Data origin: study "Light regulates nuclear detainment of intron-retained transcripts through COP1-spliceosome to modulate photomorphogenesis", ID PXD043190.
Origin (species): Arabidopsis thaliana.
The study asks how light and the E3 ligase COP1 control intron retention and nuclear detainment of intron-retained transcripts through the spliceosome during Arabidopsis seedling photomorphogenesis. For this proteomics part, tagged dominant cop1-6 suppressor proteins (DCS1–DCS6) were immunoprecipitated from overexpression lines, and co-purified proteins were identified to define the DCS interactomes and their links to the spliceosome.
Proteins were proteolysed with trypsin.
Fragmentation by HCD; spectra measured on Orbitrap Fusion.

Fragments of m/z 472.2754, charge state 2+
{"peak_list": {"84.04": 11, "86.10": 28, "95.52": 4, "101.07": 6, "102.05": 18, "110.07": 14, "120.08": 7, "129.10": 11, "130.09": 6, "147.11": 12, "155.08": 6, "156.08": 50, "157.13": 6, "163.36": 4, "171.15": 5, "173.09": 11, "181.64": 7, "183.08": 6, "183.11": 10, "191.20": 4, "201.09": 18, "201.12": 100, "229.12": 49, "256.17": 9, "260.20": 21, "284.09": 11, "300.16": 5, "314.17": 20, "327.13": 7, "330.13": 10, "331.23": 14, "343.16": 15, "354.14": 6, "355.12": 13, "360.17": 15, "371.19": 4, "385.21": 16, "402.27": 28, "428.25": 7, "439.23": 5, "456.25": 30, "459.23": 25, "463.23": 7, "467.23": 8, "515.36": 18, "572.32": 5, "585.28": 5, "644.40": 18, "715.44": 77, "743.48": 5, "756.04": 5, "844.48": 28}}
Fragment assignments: y1 +K at 147.11; y2 +L at 260.20; y3 +A at 331.23; y4 +A at 402.27; y5 +I at 515.36; y6 +E at 644.40; y7 +A at 715.44; y8 +E at 844.48; b2 +VE at 229.12; b3 +A at 300.16; y1-H2O at 129.10; y1-NH3 at 130.09; a2 at 201.12; int(EA-CO) at 173.09; int(EA-H2O) at 183.08; int(EA) at 201.09; int(IAA) at 256.17; int(AEI) at 314.17; int(EAE) at 330.13; int(AEIA) at 385.21; Imm-E-H2O at 84.04; Imm-L/I at 86.10; Imm-E at 102.05
Top candidate: VEAEIAALK (0.99)
PTMs: none
Chemical formula: C42H74N10O14
Monoisotopic mass: 942.5386 Da
Bond coverage: 8 of 8
Neutral mass: 942.536 Da